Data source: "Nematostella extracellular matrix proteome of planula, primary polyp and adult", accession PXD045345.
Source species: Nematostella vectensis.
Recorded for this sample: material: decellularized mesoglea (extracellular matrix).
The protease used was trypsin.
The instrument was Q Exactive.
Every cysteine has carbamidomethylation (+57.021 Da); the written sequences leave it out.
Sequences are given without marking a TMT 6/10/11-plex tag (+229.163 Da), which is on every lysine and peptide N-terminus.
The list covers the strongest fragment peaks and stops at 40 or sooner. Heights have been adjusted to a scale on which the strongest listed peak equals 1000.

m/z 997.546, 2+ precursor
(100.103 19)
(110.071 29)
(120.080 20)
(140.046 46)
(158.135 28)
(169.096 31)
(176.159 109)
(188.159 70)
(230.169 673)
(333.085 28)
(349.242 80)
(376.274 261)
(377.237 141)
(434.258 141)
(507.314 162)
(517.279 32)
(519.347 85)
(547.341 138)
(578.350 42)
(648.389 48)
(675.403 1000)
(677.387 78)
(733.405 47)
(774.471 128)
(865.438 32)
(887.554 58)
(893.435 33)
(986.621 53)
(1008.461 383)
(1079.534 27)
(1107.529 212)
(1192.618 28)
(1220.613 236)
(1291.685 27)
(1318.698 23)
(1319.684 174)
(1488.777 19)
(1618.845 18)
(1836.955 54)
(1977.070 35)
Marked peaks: {"y4": 675.403, "cleaved tag": 230.169, "b7": 1008.461, "y1": 376.274, "b9": 1220.613, "b8": 1107.529, "b10": 1319.684, "y2": 507.314, "b1": 377.237, "b2": 434.258, "b3": 547.341, "y5": 774.471, "a3": 519.347, "a1": 349.242, "y6": 887.554, "y7": 986.621, "b5": 733.405, "y3": 578.350, "b6": 893.435, "a6": 865.438, "int(PA)": 169.096, "int(GCD)": 333.085, "a9": 1192.618, "a8": 1079.534, "a10": 1291.685, "y10": 1318.698, "Imm-F": 120.080}
Hits: {"FGLEGCDVLVPAMK": "almost certain, 99%"}
Mods: only the fixed ones
Calculated mass: 1993.0782 Da
Matched intensity: 88%
Bonds covered: 13 of 13
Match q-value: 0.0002
Protein match: 2-oxoglutarate dehydrogenase complex component E1 (NEMVEDRAFT_v1g189628, A7SGK7)
Taxon: Nematostella vectensis
Order not shown by the fragments: none